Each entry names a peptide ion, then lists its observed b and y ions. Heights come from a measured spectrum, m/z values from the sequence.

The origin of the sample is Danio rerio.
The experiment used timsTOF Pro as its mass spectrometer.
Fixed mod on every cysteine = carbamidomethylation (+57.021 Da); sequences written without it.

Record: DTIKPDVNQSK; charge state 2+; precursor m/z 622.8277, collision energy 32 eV
• 217.082 = 20.2 <b2>
• 234.145 = 9.1 <y2>
• 330.166 = 6.2 <b3>
• 362.203 = 4.9 <y3>
• 458.261 = 9.6 <b4>
• 476.246 = 17.4 <y4>
• 555.314 = 1.9 <b5>
• 575.315 = 13.6 <y5>
• 670.341 = 11.5 <b6>
• 690.342 = 23.6 <y6>
• 769.409 = 18.3 <b7>
• 787.394 = 100.0 <y7>
• 883.452 = 4.9 <b8>
• 915.489 = 9.8 <y8>
• 1011.511 = 9.8 <b9>
• 1028.573 = 8.1 <y9>
• 1098.543 = 7.9 <b10>

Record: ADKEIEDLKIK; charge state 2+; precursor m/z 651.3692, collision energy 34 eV
• 260.197 = 29.3 <y2>
• 315.166 = 1.8 <b3>
• 388.292 = 33.4 <y3>
• 444.209 = 83.2 <b4>
• 501.376 = 62.4 <y4>
• 557.293 = 42.5 <b5>
• 616.403 = 35.0 <y5>
• 686.336 = 16.0 <b6>
• 745.445 = 79.5 <y6>
• 801.362 = 36.0 <b7>
• 858.529 = 100.0 <y7>
• 914.447 = 35.4 <b8>
• 987.572 = 63.8 <y8>
• 1042.542 = 11.9 <b9>
• 1115.667 = 8.9 <y9>
• 1155.626 = 5.7 <b10>
• 1230.694 = 8.7 <y10>

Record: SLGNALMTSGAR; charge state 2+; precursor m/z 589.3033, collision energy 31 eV
• 201.123 = 9.1 <b2>
• 258.145 = 14.2 <b3>
• 303.178 = 10.8 <y3>
• 372.188 = 3.1 <b4>
• 390.210 = 19.8 <y4>
• 443.225 = 6.2 <b5>
• 491.257 = 100.0 <y5>
• 556.309 = 15.6 <b6>
• 622.298 = 58.6 <y6>
• 687.349 = 8.8 <b7>
• 735.382 = 39.4 <y7>
• 788.397 = 5.9 <b8>
• 806.419 = 19.3 <y8>
• 920.462 = 5.9 <y9>
• 977.483 = 12.5 <y10>